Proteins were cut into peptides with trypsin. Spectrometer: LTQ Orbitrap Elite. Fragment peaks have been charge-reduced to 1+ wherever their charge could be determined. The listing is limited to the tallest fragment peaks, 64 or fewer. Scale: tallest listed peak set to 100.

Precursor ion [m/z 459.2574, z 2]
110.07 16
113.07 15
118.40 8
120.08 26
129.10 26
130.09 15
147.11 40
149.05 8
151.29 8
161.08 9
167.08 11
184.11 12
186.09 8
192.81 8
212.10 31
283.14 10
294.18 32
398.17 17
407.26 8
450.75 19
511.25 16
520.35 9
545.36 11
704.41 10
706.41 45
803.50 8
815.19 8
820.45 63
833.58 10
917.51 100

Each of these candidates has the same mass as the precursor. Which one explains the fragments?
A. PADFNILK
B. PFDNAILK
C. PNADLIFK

C, peptide PNADLIFK.

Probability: 0.99
Peaks accounted for:
precursor	917.51
y7	820.45
y6	706.41
y1	147.11
y2	294.18
b2	212.10
y1-H2O	129.10
F immonium	120.08
precursor-NH3++	450.75
b4	398.17
b5	511.25
y1-NH3	130.09
a2	184.11
b3	283.14
y4	520.35
NA internal	186.09
y3	407.26